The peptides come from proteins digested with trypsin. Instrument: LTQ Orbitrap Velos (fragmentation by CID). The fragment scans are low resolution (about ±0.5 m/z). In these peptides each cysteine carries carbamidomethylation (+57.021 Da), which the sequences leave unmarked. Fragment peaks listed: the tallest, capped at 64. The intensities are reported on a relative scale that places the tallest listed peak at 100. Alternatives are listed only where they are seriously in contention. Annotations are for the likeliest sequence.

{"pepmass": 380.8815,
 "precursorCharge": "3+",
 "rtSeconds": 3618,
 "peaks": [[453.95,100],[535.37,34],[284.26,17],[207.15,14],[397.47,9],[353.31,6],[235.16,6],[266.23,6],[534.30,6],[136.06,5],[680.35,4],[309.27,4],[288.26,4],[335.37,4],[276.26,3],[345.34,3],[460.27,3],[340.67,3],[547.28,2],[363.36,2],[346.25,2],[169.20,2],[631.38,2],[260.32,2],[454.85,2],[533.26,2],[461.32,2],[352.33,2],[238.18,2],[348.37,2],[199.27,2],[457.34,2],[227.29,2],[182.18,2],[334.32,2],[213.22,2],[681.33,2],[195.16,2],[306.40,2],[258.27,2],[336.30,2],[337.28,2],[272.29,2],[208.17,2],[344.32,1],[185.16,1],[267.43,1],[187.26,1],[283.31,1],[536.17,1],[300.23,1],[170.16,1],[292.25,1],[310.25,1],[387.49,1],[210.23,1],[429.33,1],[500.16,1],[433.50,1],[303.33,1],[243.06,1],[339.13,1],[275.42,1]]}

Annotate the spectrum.
276.26  y2
533.26  y4
680.35  y5
340.67  y5++
397.47  y6++
453.95  y7++
535.37  y8++
235.16  b2
207.15  a2
136.06  Y immonium
681.33  y5 isotope

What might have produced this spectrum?
  AYLIFKEEK	very high